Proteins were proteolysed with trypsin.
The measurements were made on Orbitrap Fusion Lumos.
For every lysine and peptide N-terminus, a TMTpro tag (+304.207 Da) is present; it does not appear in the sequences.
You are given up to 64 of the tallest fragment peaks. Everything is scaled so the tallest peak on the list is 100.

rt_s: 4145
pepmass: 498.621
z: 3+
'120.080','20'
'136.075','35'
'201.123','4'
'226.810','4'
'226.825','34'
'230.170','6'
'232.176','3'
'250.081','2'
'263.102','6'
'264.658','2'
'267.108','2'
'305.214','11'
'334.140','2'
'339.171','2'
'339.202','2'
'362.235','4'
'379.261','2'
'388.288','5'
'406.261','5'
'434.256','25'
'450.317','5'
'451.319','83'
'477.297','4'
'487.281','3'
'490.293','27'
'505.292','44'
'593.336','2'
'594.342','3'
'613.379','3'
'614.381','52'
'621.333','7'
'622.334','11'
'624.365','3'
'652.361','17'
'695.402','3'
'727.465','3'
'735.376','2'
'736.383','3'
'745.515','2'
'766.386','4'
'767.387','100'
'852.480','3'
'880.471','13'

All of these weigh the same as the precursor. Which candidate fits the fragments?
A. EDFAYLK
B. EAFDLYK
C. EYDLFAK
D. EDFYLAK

Option B. The counts of b and y ions that match are 4 for A, 8 for B, 2 for C and 2 for D.

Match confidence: near certain, 99%
What each peak is: Imm-F = 120.080, Imm-Y = 136.075, FD internal = 263.102, whole tag = 305.214, AFD internal = 334.140, a1 = 406.261, b1 = 434.256, y1 = 451.319, a2 = 477.297, b2-H2O = 487.281, b2 = 505.292, y2 = 614.381, a3 = 624.365, b3 = 652.361, y3 = 727.465, b4 = 767.387, a5 = 852.480, b5 = 880.471